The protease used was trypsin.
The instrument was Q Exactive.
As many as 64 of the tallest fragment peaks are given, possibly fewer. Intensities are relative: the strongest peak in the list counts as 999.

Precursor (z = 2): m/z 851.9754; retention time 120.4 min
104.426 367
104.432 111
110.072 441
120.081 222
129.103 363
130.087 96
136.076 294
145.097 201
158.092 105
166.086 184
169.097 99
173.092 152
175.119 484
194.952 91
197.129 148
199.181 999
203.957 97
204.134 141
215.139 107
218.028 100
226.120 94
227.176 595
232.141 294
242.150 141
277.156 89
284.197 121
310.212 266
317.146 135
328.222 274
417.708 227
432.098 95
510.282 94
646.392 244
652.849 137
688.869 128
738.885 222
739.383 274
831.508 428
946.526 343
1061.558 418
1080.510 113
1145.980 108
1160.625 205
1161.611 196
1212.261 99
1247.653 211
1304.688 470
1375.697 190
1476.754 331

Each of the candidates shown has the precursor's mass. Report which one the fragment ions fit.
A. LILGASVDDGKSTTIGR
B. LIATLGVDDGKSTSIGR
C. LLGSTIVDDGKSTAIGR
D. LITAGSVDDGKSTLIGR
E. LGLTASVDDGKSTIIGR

D

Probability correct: 0.90
Interpreted peaks: y1 at 175.119, y2 at 232.141, y6 at 646.392, y8 at 831.508, y9 at 946.526, y10 at 1061.558, y11 at 1160.625, y12 at 1247.653, y13 at 1304.688, y13^2 at 652.849, y14 at 1375.697, y15 at 1476.754, y15^2 at 738.885, b2 at 227.176, b3 at 328.222, y1-NH3 at 158.092, b3-H2O at 310.212, a2 at 199.181, int. TA-CO at 145.097, int. TA at 173.092, int. IT-H2O at 197.129, int. IT at 215.139, int. LIG at 284.197, int. TAGS at 317.146, y15^2 13C at 739.383